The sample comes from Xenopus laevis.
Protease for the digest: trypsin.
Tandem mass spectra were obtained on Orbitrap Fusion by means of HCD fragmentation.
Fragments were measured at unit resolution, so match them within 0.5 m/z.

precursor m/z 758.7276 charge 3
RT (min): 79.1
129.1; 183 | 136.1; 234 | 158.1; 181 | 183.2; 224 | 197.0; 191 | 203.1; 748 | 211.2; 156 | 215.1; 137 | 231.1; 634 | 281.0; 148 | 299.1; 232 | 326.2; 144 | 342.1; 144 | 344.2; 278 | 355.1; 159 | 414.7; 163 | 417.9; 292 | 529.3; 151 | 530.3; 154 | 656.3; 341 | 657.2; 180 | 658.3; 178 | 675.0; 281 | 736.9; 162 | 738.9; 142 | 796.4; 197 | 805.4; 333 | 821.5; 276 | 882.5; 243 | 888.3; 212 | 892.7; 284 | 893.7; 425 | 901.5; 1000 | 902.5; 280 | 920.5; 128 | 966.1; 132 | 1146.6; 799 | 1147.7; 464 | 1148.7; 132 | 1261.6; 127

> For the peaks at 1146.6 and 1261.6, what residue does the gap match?
The peaks are 115.0 apart, matching aspartate (D) with residue mass 115.0.

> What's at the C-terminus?
Lysine, i.e. K.

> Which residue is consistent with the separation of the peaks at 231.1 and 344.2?
For a gap of 113.1, the match is leucine or isoleucine (L/I), with residue mass 113.1.

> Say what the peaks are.
529.3 is y4 | 821.5 is y6 +YE | 920.5 is y7 +V | 1146.6 is y9 +PE | 1261.6 is y10 +D | 738.9 is y12^2 +TN | 796.4 is y13^2 +D | 901.5 is y15^2 +PL | 966.1 is y16^2 +E | 231.1 is b2 +MV | 344.2 is b3 +L | 129.1 is y1-H2O | 892.7 is y15-H2O^2 | 326.2 is b3-H2O | 203.1 is a2 | 136.1 is immonium Y | 1147.7 is y9 isotope

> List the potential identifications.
{"MVLEPLDTNDPEVYEIIRK": "near certain, 99%"}

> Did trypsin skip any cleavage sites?
Missed cleavages: 1; C-terminal to R18.